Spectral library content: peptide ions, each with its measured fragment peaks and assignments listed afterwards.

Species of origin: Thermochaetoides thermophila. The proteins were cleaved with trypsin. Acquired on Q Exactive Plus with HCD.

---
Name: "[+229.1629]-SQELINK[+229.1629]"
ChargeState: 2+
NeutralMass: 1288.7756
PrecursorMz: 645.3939
peak_list:
  - m_z: 125.962
    height: 1
  - m_z: 155.126
    height: 1
  - m_z: 155.486
    height: 1
  - m_z: 161.347
    height: 1
  - m_z: 173.149
    height: 5
  - m_z: 173.469
    height: 17
  - m_z: 175.156
    height: 1
  - m_z: 186.153
    height: 3
  - m_z: 188.603
    height: 1
  - m_z: 229.166
    height: 2
  - m_z: 230.170
    height: 43
    label: "whole tag"
  - m_z: 243.177
    height: 1
  - m_z: 252.191
    height: 1
  - m_z: 255.570
    height: 1
  - m_z: 286.085
    height: 1
  - m_z: 289.207
    height: 6
    label: "a1"
  - m_z: 309.376
    height: 1
  - m_z: 317.201
    height: 12
    label: "b1"
  - m_z: 320.433
    height: 2
  - m_z: 330.268
    height: 1
  - m_z: 340.853
    height: 1
  - m_z: 376.275
    height: 12
    label: "y1"
  - m_z: 397.309
    height: 1
  - m_z: 397.350
    height: 1
  - m_z: 402.249
    height: 1
  - m_z: 404.857
    height: 1
  - m_z: 405.693
    height: 1
  - m_z: 407.887
    height: 1
  - m_z: 409.687
    height: 1
  - m_z: 412.336
    height: 1
  - m_z: 417.265
    height: 2
    label: "a2"
  - m_z: 427.248
    height: 1
    label: "b2-H2O"
  - m_z: 443.786
    height: 1
  - m_z: 445.261
    height: 10
    label: "b2"
  - m_z: 454.813
    height: 1
  - m_z: 464.444
    height: 1
  - m_z: 473.288
    height: 2
    label: "y2-NH3"
  - m_z: 490.317
    height: 27
    label: "y2"
  - m_z: 527.287
    height: 1
  - m_z: 532.273
    height: 1
  - m_z: 546.308
    height: 8
    label: "a3"
  - m_z: 568.335
    height: 1
  - m_z: 573.299
    height: 1
  - m_z: 574.302
    height: 29
    label: "b3"
  - m_z: 576.134
    height: 1
  - m_z: 603.401
    height: 18
    label: "y3"
  - m_z: 605.438
    height: 1
  - m_z: 607.069
    height: 1
  - m_z: 607.129
    height: 1
  - m_z: 617.648
    height: 1
  - m_z: 622.386
    height: 1
  - m_z: 622.886
    height: 4
  - m_z: 630.389
    height: 2
  - m_z: 636.387
    height: 13
    label: "p-H2O^2"
  - m_z: 636.884
    height: 24
    label: "p-NH3^2"
  - m_z: 642.584
    height: 1
  - m_z: 659.393
    height: 3
    label: "a4"
  - m_z: 665.077
    height: 1
  - m_z: 676.519
    height: 1
  - m_z: 677.221
    height: 1
  - m_z: 687.386
    height: 33
    label: "b4"
  - m_z: 716.486
    height: 19
    label: "y4"
  - m_z: 738.893
    height: 1
  - m_z: 772.479
    height: 4
    label: "a5"
  - m_z: 799.471
    height: 2
  - m_z: 800.469
    height: 23
    label: "b5"
  - m_z: 827.516
    height: 2
    label: "y5-H2O"
  - m_z: 829.028
    height: 1
  - m_z: 845.527
    height: 11
    label: "y5"
  - m_z: 886.511
    height: 2
    label: "a6"
  - m_z: 896.503
    height: 1
    label: "b6-H2O"
  - m_z: 897.470
    height: 1
  - m_z: 914.515
    height: 11
    label: "b6"
  - m_z: 915.506
    height: 9
  - m_z: 924.443
    height: 1
  - m_z: 931.539
    height: 1
  - m_z: 932.526
    height: 12
  - m_z: 934.483
    height: 1
  - m_z: 955.583
    height: 2
    label: "y6-H2O"
  - m_z: 956.558
    height: 3
    label: "y6-NH3"
  - m_z: 958.182
    height: 1
  - m_z: 967.529
    height: 1
  - m_z: 973.587
    height: 11
    label: "y6"
  - m_z: 1060.620
    height: 17
  - m_z: 1099.635
    height: 2
  - m_z: 1100.622
    height: 3
  - m_z: 1114.631
    height: 2
  - m_z: 1115.629
    height: 4
  - m_z: 1116.646
    height: 5
  - m_z: 1117.642
    height: 13
  - m_z: 1131.655
    height: 8
  - m_z: 1132.656
    height: 30
  - m_z: 1133.657
    height: 33
  - m_z: 1134.663
    height: 67
  - m_z: 1135.215
    height: 1
  - m_z: 1135.508
    height: 1
  - m_z: 1135.663
    height: 100
Match confidence: 0.99

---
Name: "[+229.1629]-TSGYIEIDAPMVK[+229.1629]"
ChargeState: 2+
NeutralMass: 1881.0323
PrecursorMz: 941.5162
peak_list:
  - m_z: 104.613
    height: 7
  - m_z: 104.669
    height: 9
  - m_z: 104.724
    height: 5
  - m_z: 110.071
    height: 12
  - m_z: 120.080
    height: 8
  - m_z: 136.075
    height: 9
    label: "Imm-Y"
  - m_z: 138.055
    height: 8
  - m_z: 173.149
    height: 5
  - m_z: 173.468
    height: 64
  - m_z: 175.119
    height: 5
  - m_z: 176.159
    height: 9
  - m_z: 227.102
    height: 6
  - m_z: 230.169
    height: 83
    label: "whole tag"
  - m_z: 248.180
    height: 22
  - m_z: 287.191
    height: 5
  - m_z: 303.223
    height: 11
    label: "a1"
  - m_z: 326.170
    height: 10
  - m_z: 331.217
    height: 20
    label: "b1"
  - m_z: 376.274
    height: 75
    label: "y1"
  - m_z: 390.254
    height: 6
    label: "a2"
  - m_z: 392.222
    height: 5
  - m_z: 405.208
    height: 10
  - m_z: 418.249
    height: 13
    label: "b2"
  - m_z: 455.213
    height: 6
  - m_z: 475.270
    height: 19
    label: "b3"
  - m_z: 475.343
    height: 22
    label: "y2"
  - m_z: 477.322
    height: 11
  - m_z: 504.258
    height: 15
  - m_z: 518.255
    height: 30
  - m_z: 543.307
    height: 7
  - m_z: 553.792
    height: 11
  - m_z: 554.282
    height: 10
  - m_z: 567.790
    height: 23
  - m_z: 572.324
    height: 6
  - m_z: 601.387
    height: 22
  - m_z: 606.364
    height: 21
  - m_z: 610.339
    height: 25
    label: "a4"
  - m_z: 618.314
    height: 8
  - m_z: 631.812
    height: 6
  - m_z: 632.310
    height: 71
  - m_z: 638.333
    height: 56
    label: "b4"
  - m_z: 667.848
    height: 9
  - m_z: 672.347
    height: 19
  - m_z: 681.844
    height: 23
  - m_z: 703.436
    height: 77
    label: "y4"
  - m_z: 719.449
    height: 12
  - m_z: 723.424
    height: 10
    label: "a5"
  - m_z: 731.378
    height: 5
  - m_z: 731.882
    height: 5
  - m_z: 747.886
    height: 7
  - m_z: 748.385
    height: 9
  - m_z: 751.418
    height: 43
    label: "b5"
  - m_z: 766.896
    height: 5
  - m_z: 767.398
    height: 6
  - m_z: 774.473
    height: 92
    label: "y5"
  - m_z: 781.416
    height: 9
  - m_z: 782.399
    height: 8
  - m_z: 809.408
    height: 37
  - m_z: 813.900
    height: 16
  - m_z: 819.382
    height: 5
  - m_z: 827.897
    height: 20
  - m_z: 852.462
    height: 10
    label: "a6"
  - m_z: 870.444
    height: 9
  - m_z: 880.460
    height: 51
    label: "b6"
  - m_z: 884.441
    height: 11
  - m_z: 889.500
    height: 31
    label: "y6"
  - m_z: 897.010
    height: 9
  - m_z: 920.014
    height: 8
  - m_z: 920.524
    height: 19
  - m_z: 932.523
    height: 18
    label: "p-H2O^2"
  - m_z: 933.020
    height: 23
    label: "p-H2O^2 13C"
  - m_z: 934.030
    height: 46
  - m_z: 963.570
    height: 42
  - m_z: 965.547
    height: 6
    label: "a7"
  - m_z: 993.544
    height: 20
    label: "b7"
  - m_z: 1002.586
    height: 20
    label: "y7"
  - m_z: 1035.502
    height: 6
  - m_z: 1036.585
    height: 5
  - m_z: 1064.541
    height: 5
  - m_z: 1078.595
    height: 5
  - m_z: 1090.033
    height: 5
  - m_z: 1108.569
    height: 100
    label: "b8"
  - m_z: 1111.122
    height: 14
  - m_z: 1113.614
    height: 5
    label: "y8-H2O"
  - m_z: 1131.630
    height: 22
    label: "y8"
  - m_z: 1151.619
    height: 5
    label: "a9"
  - m_z: 1179.607
    height: 45
    label: "b9"
  - m_z: 1193.620
    height: 10
  - m_z: 1244.710
    height: 13
    label: "y9"
  - m_z: 1292.687
    height: 8
  - m_z: 1333.256
    height: 10
  - m_z: 1363.730
    height: 5
  - m_z: 1407.712
    height: 9
    label: "b11"
  - m_z: 1464.794
    height: 7
    label: "y11"
  - m_z: 1506.762
    height: 6
    label: "b12"
  - m_z: 1507.770
    height: 7
    label: "b12 13C"
  - m_z: 1551.816
    height: 8
    label: "y12"
  - m_z: 1652.853
    height: 7
  - m_z: 1724.923
    height: 13
  - m_z: 1725.915
    height: 20
Match confidence: 0.90

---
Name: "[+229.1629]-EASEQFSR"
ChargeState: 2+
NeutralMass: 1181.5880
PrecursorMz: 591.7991
peak_list:
  - m_z: 110.071
    height: 2
  - m_z: 112.087
    height: 7
    label: "Imm-R-NH3"
  - m_z: 113.940
    height: 2
  - m_z: 114.052
    height: 2
  - m_z: 114.163
    height: 2
  - m_z: 114.274
    height: 2
  - m_z: 115.086
    height: 3
  - m_z: 116.070
    height: 3
  - m_z: 120.081
    height: 26
    label: "Imm-F"
  - m_z: 147.948
    height: 3
  - m_z: 147.955
    height: 2
  - m_z: 148.073
    height: 1
  - m_z: 158.092
    height: 13
    label: "y1-NH3"
  - m_z: 173.149
    height: 2
  - m_z: 173.468
    height: 16
  - m_z: 175.119
    height: 38
    label: "y1"
  - m_z: 176.159
    height: 2
  - m_z: 186.153
    height: 2
  - m_z: 188.159
    height: 2
  - m_z: 202.118
    height: 2
  - m_z: 207.112
    height: 2
    label: "int. FS-CO"
  - m_z: 227.113
    height: 2
  - m_z: 230.170
    height: 28
    label: "whole tag"
  - m_z: 235.107
    height: 4
    label: "int. FS"
  - m_z: 240.098
    height: 2
    label: "int. EQ-H2O"
  - m_z: 245.124
    height: 23
    label: "y2-NH3"
  - m_z: 248.180
    height: 5
  - m_z: 258.108
    height: 2
    label: "int. EQ"
  - m_z: 262.150
    height: 5
    label: "y2"
  - m_z: 274.187
    height: 2
  - m_z: 314.660
    height: 6
  - m_z: 323.665
    height: 5
  - m_z: 331.217
    height: 13
    label: "a1"
  - m_z: 332.179
    height: 3
  - m_z: 345.140
    height: 2
    label: "int. SEQ"
  - m_z: 359.212
    height: 26
    label: "b1"
  - m_z: 374.182
    height: 3
  - m_z: 378.689
    height: 2
  - m_z: 387.695
    height: 3
  - m_z: 392.192
    height: 12
    label: "y3-NH3"
  - m_z: 402.256
    height: 3
    label: "a2"
  - m_z: 409.219
    height: 5
    label: "y3"
  - m_z: 416.176
    height: 2
    label: "int. ASEQ"
  - m_z: 430.249
    height: 14
    label: "b2"
  - m_z: 489.286
    height: 2
    label: "a3"
  - m_z: 499.270
    height: 5
    label: "b3-H2O"
  - m_z: 502.240
    height: 2
  - m_z: 517.281
    height: 19
    label: "b3"
  - m_z: 519.267
    height: 3
    label: "y4-H2O"
  - m_z: 520.246
    height: 3
    label: "y4-NH3"
  - m_z: 537.277
    height: 28
    label: "y4"
  - m_z: 567.790
    height: 3
  - m_z: 569.301
    height: 2
  - m_z: 569.805
    height: 2
  - m_z: 570.789
    height: 7
  - m_z: 573.791
    height: 3
  - m_z: 574.779
    height: 1
  - m_z: 576.794
    height: 9
  - m_z: 582.295
    height: 3
  - m_z: 582.795
    height: 39
    label: "p-H2O^2"
  - m_z: 618.327
    height: 12
    label: "a4"
  - m_z: 628.313
    height: 4
    label: "b4-H2O"
  - m_z: 645.322
    height: 3
  - m_z: 646.323
    height: 54
    label: "b4"
  - m_z: 663.350
    height: 9
  - m_z: 666.319
    height: 5
    label: "y5"
  - m_z: 746.384
    height: 9
    label: "a5"
  - m_z: 751.414
    height: 3
  - m_z: 753.351
    height: 15
    label: "y6"
  - m_z: 756.372
    height: 4
    label: "b5-H2O"
  - m_z: 773.379
    height: 4
  - m_z: 774.382
    height: 82
    label: "b5"
  - m_z: 806.377
    height: 2
    label: "y7-H2O"
  - m_z: 807.363
    height: 2
    label: "y7-NH3"
  - m_z: 809.421
    height: 2
  - m_z: 810.424
    height: 3
  - m_z: 810.912
    height: 3
  - m_z: 824.388
    height: 47
    label: "y7"
  - m_z: 876.432
    height: 3
  - m_z: 893.455
    height: 7
    label: "a6"
  - m_z: 903.436
    height: 2
    label: "b6-H2O"
  - m_z: 904.433
    height: 4
  - m_z: 920.447
    height: 2
  - m_z: 921.450
    height: 28
    label: "b6"
  - m_z: 935.419
    height: 5
  - m_z: 939.456
    height: 2
  - m_z: 953.431
    height: 21
  - m_z: 980.486
    height: 6
    label: "a7"
  - m_z: 990.469
    height: 5
    label: "b7-H2O"
  - m_z: 992.447
    height: 2
  - m_z: 995.458
    height: 2
  - m_z: 1006.461
    height: 2
  - m_z: 1007.447
    height: 8
  - m_z: 1008.477
    height: 19
    label: "b7"
  - m_z: 1010.454
    height: 12
  - m_z: 1024.468
    height: 32
  - m_z: 1025.467
    height: 100
  - m_z: 1028.476
    height: 95
  - m_z: 1054.460
    height: 2
  - m_z: 1057.470
    height: 2
Match confidence: 0.99

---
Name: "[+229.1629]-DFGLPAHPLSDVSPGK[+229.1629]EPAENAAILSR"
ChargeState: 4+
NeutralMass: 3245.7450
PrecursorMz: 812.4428
peak_list:
  - m_z: 110.071
    height: 58
    label: "Imm-H"
  - m_z: 169.097
    height: 2
    label: "int. PA"
  - m_z: 173.471
    height: 4
  - m_z: 175.119
    height: 6
    label: "y1"
  - m_z: 183.149
    height: 12
    label: "int. LP-CO"
  - m_z: 211.144
    height: 6
    label: "int. LP"
  - m_z: 229.042
    height: 4
  - m_z: 230.170
    height: 8
    label: "whole tag"
  - m_z: 235.119
    height: 4
    label: "int. HP"
  - m_z: 248.180
    height: 4
  - m_z: 278.160
    height: 4
  - m_z: 298.175
    height: 4
    label: "int. PLS"
  - m_z: 306.155
    height: 2
    label: "int. PAH"
  - m_z: 322.187
    height: 3
  - m_z: 345.196
    height: 4
    label: "b1"
  - m_z: 375.235
    height: 3
    label: "y3"
  - m_z: 376.275
    height: 3
  - m_z: 380.215
    height: 4
  - m_z: 413.202
    height: 10
    label: "int. PLSD"
  - m_z: 462.267
    height: 2
  - m_z: 470.265
    height: 20
  - m_z: 484.262
    height: 29
    label: "b7^2"
  - m_z: 492.265
    height: 3
    label: "b2"
  - m_z: 512.270
    height: 5
    label: "int. PLSDV"
  - m_z: 532.789
    height: 4
    label: "b8^2"
  - m_z: 549.286
    height: 10
    label: "b3"
  - m_z: 559.356
    height: 2
    label: "y5"
  - m_z: 561.318
    height: 2
    label: "y14^3"
  - m_z: 575.333
    height: 5
  - m_z: 589.331
    height: 6
    label: "b9^2"
  - m_z: 599.302
    height: 4
    label: "int. PLSDVS"
  - m_z: 620.341
    height: 3
  - m_z: 623.843
    height: 2
    label: "b10-H2O^2"
  - m_z: 632.850
    height: 2
    label: "b10^2"
  - m_z: 634.375
    height: 7
    label: "a4"
  - m_z: 637.849
    height: 2
  - m_z: 638.357
    height: 2
  - m_z: 641.382
    height: 4
    label: "int. PGK[+229.1629]E"
  - m_z: 661.368
    height: 3
  - m_z: 662.370
    height: 59
    label: "b4"
  - m_z: 690.360
    height: 12
    label: "b11^2"
  - m_z: 694.390
    height: 4
  - m_z: 725.897
    height: 2
  - m_z: 728.415
    height: 2
  - m_z: 729.319
    height: 3
  - m_z: 736.069
    height: 3
    label: "b17^3"
  - m_z: 736.404
    height: 5
    label: "b17^3 13C"
  - m_z: 739.897
    height: 5
    label: "b12^2"
  - m_z: 743.930
    height: 4
  - m_z: 744.434
    height: 9
    label: "y7"
  - m_z: 754.749
    height: 3
  - m_z: 759.422
    height: 9
    label: "b5"
  - m_z: 760.750
    height: 12
    label: "y20^3"
  - m_z: 764.438
    height: 2
    label: "y12^2"
  - m_z: 774.403
    height: 3
    label: "b13-H2O^2"
  - m_z: 783.410
    height: 4
    label: "b13^2"
  - m_z: 792.951
    height: 4
    label: "y13^2"
  - m_z: 793.455
    height: 4
    label: "y13^2 13C"
  - m_z: 800.432
    height: 7
  - m_z: 802.467
    height: 12
    label: "a6"
  - m_z: 806.437
    height: 5
    label: "y21^3"
  - m_z: 808.194
    height: 4
  - m_z: 808.442
    height: 5
  - m_z: 829.456
    height: 6
  - m_z: 830.460
    height: 100
    label: "b6"
  - m_z: 840.973
    height: 3
  - m_z: 841.474
    height: 52
    label: "y14^2"
  - m_z: 862.468
    height: 2
    label: "y23^3"
  - m_z: 873.475
    height: 3
    label: "y8"
  - m_z: 876.486
    height: 3
  - m_z: 884.492
    height: 3
  - m_z: 884.990
    height: 36
    label: "y15^2"
  - m_z: 897.473
    height: 2
  - m_z: 920.485
    height: 3
    label: "b23^3"
  - m_z: 934.525
    height: 28
    label: "y16^2"
  - m_z: 939.523
    height: 14
    label: "a7"
  - m_z: 944.512
    height: 2
    label: "y9"
  - m_z: 955.410
    height: 2
  - m_z: 958.507
    height: 2
  - m_z: 967.518
    height: 33
    label: "b7"
  - m_z: 992.038
    height: 14
    label: "y17^2"
  - m_z: 1025.547
    height: 2
  - m_z: 1026.547
    height: 5
    label: "y18-H2O^2"
  - m_z: 1029.539
    height: 2
  - m_z: 1030.546
    height: 6
  - m_z: 1035.057
    height: 2
  - m_z: 1035.554
    height: 55
    label: "y18^2"
  - m_z: 1041.567
    height: 20
    label: "y10"
  - m_z: 1092.096
    height: 21
    label: "y19^2"
  - m_z: 1097.604
    height: 2
  - m_z: 1131.622
    height: 5
    label: "y20-H2O^2"
  - m_z: 1132.117
    height: 8
    label: "y20-NH3^2"
  - m_z: 1140.129
    height: 5
  - m_z: 1140.622
    height: 100
    label: "y20^2"
  - m_z: 1170.612
    height: 4
    label: "y11"
  - m_z: 1190.583
    height: 2
  - m_z: 1209.654
    height: 2
  - m_z: 1239.677
    height: 4
  - m_z: 1245.176
    height: 2
Match confidence: 0.99

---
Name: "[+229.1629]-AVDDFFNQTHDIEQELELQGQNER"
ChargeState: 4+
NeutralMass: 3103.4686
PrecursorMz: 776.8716
peak_list:
  - m_z: 101.071
    height: 5
    label: "Imm-Q"
  - m_z: 102.055
    height: 13
    label: "Imm-E"
  - m_z: 110.071
    height: 6
    label: "Imm-H"
  - m_z: 120.081
    height: 19
    label: "Imm-F"
  - m_z: 136.075
    height: 8
  - m_z: 173.466
    height: 8
  - m_z: 175.119
    height: 12
    label: "y1"
  - m_z: 186.087
    height: 3
    label: "int. QG"
  - m_z: 197.128
    height: 7
  - m_z: 215.139
    height: 8
    label: "int. IE-CO"
  - m_z: 225.123
    height: 5
    label: "int. IE-H2O"
  - m_z: 230.170
    height: 8
    label: "whole tag"
  - m_z: 238.118
    height: 3
  - m_z: 240.097
    height: 5
    label: "int. EQ-H2O"
  - m_z: 241.081
    height: 4
  - m_z: 242.149
    height: 6
    label: "int. LQ"
  - m_z: 243.133
    height: 9
    label: "int. IE"
  - m_z: 248.180
    height: 4
  - m_z: 253.093
    height: 3
    label: "int. HD"
  - m_z: 258.108
    height: 7
    label: "int. EQ"
  - m_z: 297.118
    height: 3
  - m_z: 301.207
    height: 3
    label: "b1"
  - m_z: 304.161
    height: 5
    label: "y2"
  - m_z: 316.201
    height: 3
  - m_z: 354.140
    height: 3
    label: "int. THD"
  - m_z: 357.169
    height: 7
    label: "y6-H2O^2"
  - m_z: 366.175
    height: 4
    label: "y6^2"
  - m_z: 376.275
    height: 7
  - m_z: 400.275
    height: 3
    label: "b2"
  - m_z: 401.177
    height: 4
    label: "y3-NH3"
  - m_z: 418.204
    height: 9
    label: "y3"
  - m_z: 422.718
    height: 3
    label: "y7^2"
  - m_z: 433.296
    height: 4
  - m_z: 448.275
    height: 3
  - m_z: 482.803
    height: 3
  - m_z: 486.235
    height: 4
  - m_z: 515.302
    height: 10
    label: "b3"
  - m_z: 530.308
    height: 3
  - m_z: 546.262
    height: 9
    label: "y4"
  - m_z: 586.257
    height: 5
    label: "y5-NH3"
  - m_z: 600.355
    height: 3
  - m_z: 603.284
    height: 100
    label: "y5"
  - m_z: 630.329
    height: 26
    label: "b4"
  - m_z: 631.397
    height: 30
  - m_z: 641.376
    height: 4
  - m_z: 673.648
    height: 3
  - m_z: 688.842
    height: 3
  - m_z: 689.344
    height: 3
  - m_z: 699.428
    height: 4
  - m_z: 702.840
    height: 7
    label: "b10^2"
  - m_z: 713.333
    height: 6
    label: "y6-H2O"
  - m_z: 714.316
    height: 21
    label: "y6-NH3"
  - m_z: 724.865
    height: 3
  - m_z: 731.342
    height: 69
    label: "y6"
  - m_z: 751.345
    height: 4
    label: "b11-H2O^2"
  - m_z: 751.843
    height: 10
    label: "b11-NH3^2"
  - m_z: 755.430
    height: 5
  - m_z: 759.852
    height: 5
  - m_z: 760.354
    height: 75
    label: "b11^2"
  - m_z: 802.898
    height: 9
  - m_z: 808.386
    height: 5
    label: "b12-NH3^2"
  - m_z: 809.388
    height: 5
  - m_z: 812.510
    height: 4
  - m_z: 816.896
    height: 46
    label: "b12^2"
  - m_z: 827.398
    height: 4
    label: "y7-NH3"
  - m_z: 844.426
    height: 52
    label: "y7"
  - m_z: 867.422
    height: 5
  - m_z: 872.410
    height: 3
    label: "b13-H2O^2"
  - m_z: 872.907
    height: 7
    label: "b13-NH3^2"
  - m_z: 880.920
    height: 3
  - m_z: 881.417
    height: 67
    label: "b13^2"
  - m_z: 889.929
    height: 11
  - m_z: 895.546
    height: 4
  - m_z: 913.558
    height: 5
  - m_z: 924.465
    height: 11
    label: "b6"
  - m_z: 931.450
    height: 5
  - m_z: 936.439
    height: 4
    label: "b14-H2O^2"
  - m_z: 936.938
    height: 5
    label: "b14-NH3^2"
  - m_z: 945.446
    height: 45
    label: "b14^2"
  - m_z: 955.459
    height: 7
    label: "y8-H2O"
  - m_z: 956.447
    height: 8
    label: "y8-NH3"
  - m_z: 973.468
    height: 37
    label: "y8"
  - m_z: 987.456
    height: 3
  - m_z: 987.969
    height: 6
  - m_z: 995.969
    height: 8
  - m_z: 1000.960
    height: 6
    label: "b15-H2O^2"
  - m_z: 1001.459
    height: 13
    label: "b15-NH3^2"
  - m_z: 1009.967
    height: 71
    label: "b15^2"
  - m_z: 1038.508
    height: 6
    label: "b7"
  - m_z: 1052.506
    height: 3
  - m_z: 1057.999
    height: 4
    label: "b16-NH3^2"
  - m_z: 1059.615
    height: 3
  - m_z: 1066.509
    height: 13
    label: "b16^2"
  - m_z: 1076.618
    height: 6
  - m_z: 1077.620
    height: 7
  - m_z: 1086.556
    height: 9
    label: "y9"
  - m_z: 1122.521
    height: 4
    label: "b17-NH3^2"
  - m_z: 1131.030
    height: 17
    label: "b17^2"
  - m_z: 1166.566
    height: 7
    label: "b8"
  - m_z: 1267.611
    height: 7
    label: "b9"
Match confidence: 0.99

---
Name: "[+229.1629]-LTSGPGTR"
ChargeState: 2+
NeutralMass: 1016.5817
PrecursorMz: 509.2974
peak_list:
  - m_z: 110.071
    height: 7
  - m_z: 112.087
    height: 9
    label: "Imm-R-NH3"
  - m_z: 115.086
    height: 4
  - m_z: 116.070
    height: 4
  - m_z: 141.102
    height: 12
  - m_z: 158.092
    height: 15
    label: "y1-NH3"
  - m_z: 169.097
    height: 14
  - m_z: 173.149
    height: 4
  - m_z: 173.462
    height: 3
  - m_z: 173.471
    height: 5
  - m_z: 175.119
    height: 56
    label: "y1"
  - m_z: 176.159
    height: 3
  - m_z: 186.123
    height: 3
  - m_z: 188.160
    height: 4
  - m_z: 204.134
    height: 12
  - m_z: 217.133
    height: 4
  - m_z: 229.167
    height: 3
  - m_z: 230.170
    height: 70
    label: "whole tag"
  - m_z: 248.180
    height: 8
  - m_z: 255.145
    height: 4
  - m_z: 259.139
    height: 10
    label: "y2-NH3"
  - m_z: 262.150
    height: 3
  - m_z: 315.259
    height: 17
    label: "a1"
  - m_z: 316.163
    height: 6
    label: "y3-NH3"
  - m_z: 329.238
    height: 5
  - m_z: 343.209
    height: 8
  - m_z: 343.254
    height: 29
    label: "b1"
  - m_z: 365.237
    height: 13
  - m_z: 371.718
    height: 3
  - m_z: 372.223
    height: 6
  - m_z: 376.274
    height: 5
  - m_z: 399.238
    height: 6
  - m_z: 413.212
    height: 16
    label: "y4-NH3"
  - m_z: 430.238
    height: 7
    label: "y4"
  - m_z: 444.300
    height: 14
    label: "b2"
  - m_z: 455.786
    height: 30
  - m_z: 458.235
    height: 5
  - m_z: 470.235
    height: 6
    label: "y5-NH3"
  - m_z: 470.268
    height: 4
  - m_z: 470.757
    height: 6
  - m_z: 473.224
    height: 4
  - m_z: 478.279
    height: 18
  - m_z: 480.273
    height: 5
  - m_z: 484.256
    height: 11
  - m_z: 484.758
    height: 25
  - m_z: 487.286
    height: 28
  - m_z: 491.284
    height: 5
  - m_z: 491.780
    height: 11
  - m_z: 494.291
    height: 5
  - m_z: 500.292
    height: 29
    label: "p-H2O^2"
  - m_z: 504.244
    height: 3
  - m_z: 513.324
    height: 3
    label: "b3-H2O"
  - m_z: 531.334
    height: 15
    label: "b3"
  - m_z: 560.357
    height: 4
    label: "a4"
  - m_z: 562.800
    height: 6
  - m_z: 567.794
    height: 8
  - m_z: 570.343
    height: 6
    label: "b4-H2O"
  - m_z: 574.295
    height: 17
    label: "y6"
  - m_z: 575.288
    height: 4
  - m_z: 576.297
    height: 7
  - m_z: 576.800
    height: 21
  - m_z: 586.339
    height: 4
  - m_z: 588.354
    height: 72
    label: "b4"
  - m_z: 598.298
    height: 4
  - m_z: 601.387
    height: 3
  - m_z: 611.331
    height: 3
  - m_z: 626.681
    height: 4
  - m_z: 627.012
    height: 4
  - m_z: 627.353
    height: 6
  - m_z: 627.683
    height: 6
  - m_z: 630.285
    height: 5
  - m_z: 631.314
    height: 3
  - m_z: 646.850
    height: 5
  - m_z: 660.846
    height: 6
  - m_z: 661.347
    height: 7
  - m_z: 675.341
    height: 61
    label: "y7"
  - m_z: 675.857
    height: 4
  - m_z: 683.851
    height: 8
  - m_z: 684.352
    height: 13
  - m_z: 685.355
    height: 13
  - m_z: 691.381
    height: 4
  - m_z: 701.322
    height: 8
  - m_z: 714.442
    height: 5
  - m_z: 742.429
    height: 39
    label: "b6"
  - m_z: 756.448
    height: 4
  - m_z: 788.425
    height: 25
  - m_z: 799.471
    height: 4
  - m_z: 815.484
    height: 13
    label: "a7"
  - m_z: 817.436
    height: 4
  - m_z: 818.443
    height: 5
  - m_z: 825.459
    height: 4
    label: "b7-H2O"
  - m_z: 842.447
    height: 3
  - m_z: 843.480
    height: 23
    label: "b7"
  - m_z: 845.449
    height: 11
  - m_z: 859.461
    height: 26
  - m_z: 860.462
    height: 86
  - m_z: 862.473
    height: 99
  - m_z: 863.471
    height: 100
  - m_z: 865.490
    height: 6
  - m_z: 891.463
    height: 3
Match confidence: 0.99